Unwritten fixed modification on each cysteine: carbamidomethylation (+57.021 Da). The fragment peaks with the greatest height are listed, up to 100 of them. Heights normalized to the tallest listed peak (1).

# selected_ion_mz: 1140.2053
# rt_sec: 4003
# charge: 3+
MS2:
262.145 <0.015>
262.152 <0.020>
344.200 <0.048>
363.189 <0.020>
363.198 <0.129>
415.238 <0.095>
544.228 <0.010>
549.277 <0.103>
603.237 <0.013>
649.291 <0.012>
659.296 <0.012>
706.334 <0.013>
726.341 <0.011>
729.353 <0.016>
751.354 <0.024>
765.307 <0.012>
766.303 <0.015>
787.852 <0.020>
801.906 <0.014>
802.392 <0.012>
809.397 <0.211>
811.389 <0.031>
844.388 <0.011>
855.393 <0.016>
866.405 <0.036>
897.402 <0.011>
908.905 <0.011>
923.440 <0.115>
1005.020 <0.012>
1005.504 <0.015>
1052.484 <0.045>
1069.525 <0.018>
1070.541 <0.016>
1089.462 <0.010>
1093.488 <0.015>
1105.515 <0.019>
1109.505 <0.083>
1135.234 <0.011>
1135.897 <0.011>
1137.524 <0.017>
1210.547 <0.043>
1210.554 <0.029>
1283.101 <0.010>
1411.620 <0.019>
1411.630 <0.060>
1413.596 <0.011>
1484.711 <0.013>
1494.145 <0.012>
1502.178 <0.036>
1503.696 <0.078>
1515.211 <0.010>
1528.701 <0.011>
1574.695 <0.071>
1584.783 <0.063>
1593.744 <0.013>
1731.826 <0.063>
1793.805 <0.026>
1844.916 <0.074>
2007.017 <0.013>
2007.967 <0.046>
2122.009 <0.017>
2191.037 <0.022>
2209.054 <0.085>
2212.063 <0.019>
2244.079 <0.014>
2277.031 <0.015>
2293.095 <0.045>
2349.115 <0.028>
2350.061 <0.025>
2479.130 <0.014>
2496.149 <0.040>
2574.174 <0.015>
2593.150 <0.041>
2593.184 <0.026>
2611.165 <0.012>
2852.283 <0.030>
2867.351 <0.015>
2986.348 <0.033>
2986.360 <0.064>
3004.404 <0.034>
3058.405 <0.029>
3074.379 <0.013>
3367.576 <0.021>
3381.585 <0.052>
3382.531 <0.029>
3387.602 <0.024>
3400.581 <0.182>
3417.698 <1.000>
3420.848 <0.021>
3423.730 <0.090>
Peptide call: VMLAPN[Deamidated]GGNTIADFTVELYNSTGENPYWTSR
Probability correct: 0.75
Also possible: VMLAPNGGN[Deamidated]TIADFTVELYNSTGENPYWTSR (0.20)
Taxon: Chryseobacterium nematophagum
Observed mass: 3417.594 Da
Ions assigned, taking the likeliest candidate:
- 262.152: y2
- 363.198: y3
- 549.277: y4
- 809.397: y6
- 923.440: y7
- 1052.484: y8
- 1109.505: y9
- 1210.547: y10
- 649.291: y11++
- 1411.620: y12
- 1574.695: y13
- 787.852: y13++
- 844.388: y14++
- 908.905: y15++
- 2350.061: y20
- 3004.404: y27
- 344.200: b3
- 415.238: b4
- 855.393: b9
- 1069.525: b11
- 1503.696: b15
- 1731.826: b17
- 1844.916: b18
- 2007.967: b19
- 2122.009: b20
- 2209.054: b21
- 2496.149: b24
- 2986.348: y27-H2O
- 1494.145: y27-NH3++
- 3058.405: y28-NH3
- 1584.783: b16-H2O
- 2191.037: b21-H2O
- 2293.095: b22-NH3
- 2349.115: b23-H2O
- 2479.130: b24-NH3
- 2593.184: b25-NH3
- 2852.283: b27-H2O

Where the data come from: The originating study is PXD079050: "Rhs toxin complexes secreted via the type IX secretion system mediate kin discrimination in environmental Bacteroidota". This one is from Chryseobacterium nematophagum. Conditions of this sample: material: culture supernatant (secreted proteins); genotype: wild type; time: overnight culture; extract: TCA precipitation. Cleaved with trypsin. Data were collected on timsTOF HT.